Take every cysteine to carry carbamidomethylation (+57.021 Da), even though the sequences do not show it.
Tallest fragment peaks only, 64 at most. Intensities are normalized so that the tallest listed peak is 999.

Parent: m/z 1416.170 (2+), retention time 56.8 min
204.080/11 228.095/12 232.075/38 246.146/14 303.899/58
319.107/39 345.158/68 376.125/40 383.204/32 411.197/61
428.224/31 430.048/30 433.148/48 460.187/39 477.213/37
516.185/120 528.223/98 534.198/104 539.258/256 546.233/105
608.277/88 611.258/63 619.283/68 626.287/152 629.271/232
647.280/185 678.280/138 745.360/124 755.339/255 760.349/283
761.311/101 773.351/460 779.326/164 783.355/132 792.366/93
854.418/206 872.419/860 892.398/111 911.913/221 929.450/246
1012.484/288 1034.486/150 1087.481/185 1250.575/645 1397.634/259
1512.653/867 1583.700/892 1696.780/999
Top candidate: ATTHQSFVGTGYFDAISGVITGGSCALN (confident, 99%)
Elemental formula: C123H187N33O42S | Intensity explained: 83% | Backbone bonds with an ion: 16 of 27 | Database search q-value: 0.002 | Order taken from the database: A1-H4, T10-Y12, S17-V19, G22-S24, C25-A26, L27-N28
Ion assignments:
204.080/11[internal-CA-CO] 228.095/12[n/a] 232.075/38[internal-CA] 246.146/14[y2] 303.899/58[n/a]
319.107/39[internal-SCA] 345.158/68[internal-CAL] 376.125/40[internal-GSCA] 383.204/32[a4] 411.197/61[b4]
428.224/31[n/a] 430.048/30[n/a] 433.148/48[n/a] 460.187/39[y4-NH3] 477.213/37[y4]
516.185/120[n/a] 528.223/98[n/a] 534.198/104[n/a] 539.258/256[b5] 546.233/105[y5-H2O]
608.277/88[b6-H2O] 611.258/63[n/a] 619.283/68[n/a] 626.287/152[b6] 629.271/232[n/a]
647.280/185[n/a] 678.280/138[y7] 745.360/124[a7] 755.339/255[b7-H2O] 760.349/283[n/a]
761.311/101[y8-H2O] 773.351/460[b7] 779.326/164[y8] 783.355/132[b15-H2O++] 792.366/93[b15++]
854.418/206[b8-H2O] 872.419/860[b8] 892.398/111[y9] 911.913/221[b18-H2O++] 929.450/246[b9]
1012.484/288[b10-H2O] 1034.486/150[n/a] 1087.481/185[n/a] 1250.575/645[b12] 1397.634/259[b13]
1512.653/867[b14] 1583.700/892[b15] 1696.780/999[b16]

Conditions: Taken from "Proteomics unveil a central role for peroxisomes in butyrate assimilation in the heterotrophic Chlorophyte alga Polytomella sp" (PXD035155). This sample is of Polytomella sp. SAG 198.80 origin. Sample conditions: strain: SAG 198.80; material: cells; medium: HBP medium with butyrate (1 gC/L); time: exponential growth phase. Protein digestion was performed with trypsin. The spectra were recorded on Q Exactive HF.